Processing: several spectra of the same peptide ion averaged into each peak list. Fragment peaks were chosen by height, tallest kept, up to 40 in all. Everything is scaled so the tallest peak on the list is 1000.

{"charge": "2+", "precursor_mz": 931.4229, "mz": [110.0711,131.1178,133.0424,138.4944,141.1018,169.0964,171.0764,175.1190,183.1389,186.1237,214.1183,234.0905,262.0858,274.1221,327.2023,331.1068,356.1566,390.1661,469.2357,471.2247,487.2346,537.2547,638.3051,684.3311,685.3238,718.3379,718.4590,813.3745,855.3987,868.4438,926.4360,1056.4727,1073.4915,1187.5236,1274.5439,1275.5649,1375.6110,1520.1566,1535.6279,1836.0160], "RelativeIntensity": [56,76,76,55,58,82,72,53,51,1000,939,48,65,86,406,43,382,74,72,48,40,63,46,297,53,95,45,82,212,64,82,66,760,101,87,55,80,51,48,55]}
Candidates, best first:
#1 NVLC[+57.0215]TSNPYESQLHAE	secure
Modifications: carbamidomethylation on C4; Elemental formula: C78H120N22O29S; Share of listed intensity explained: 82%; Bonds covered: 10 of 15; Protein match: Sulfite reductase [NADPH] hemoprotein beta-component (cysI, P17846); Protein positions: 154-169
What each peak is: 110.0711 = Imm-H; 133.0424 = Imm-C(cam); 186.1237 = a2; 214.1183 = b2; 234.0905 = int(C[+57.0215]T-CO); 262.0858 = int(C[+57.0215]T); 274.1221 = int(LC[+57.0215]); 327.2023 = b3; 356.1566 = y3; 390.1661 = int(PYE); 469.2357 = y4; 487.2346 = b4; 537.2547 = y9++; 684.3311 = y6; 685.3238 = y6 isotope; 718.3379 = int(PYESQL); 813.3745 = y7; 1056.4727 = y9-NH3; 1073.4915 = y9; 1187.5236 = y10; 1274.5439 = y11; 1275.5649 = y11 isotope; 1375.6110 = y12; 1535.6279 = y13

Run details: Sample from Escherichia coli. Which fragmentation method? HCD.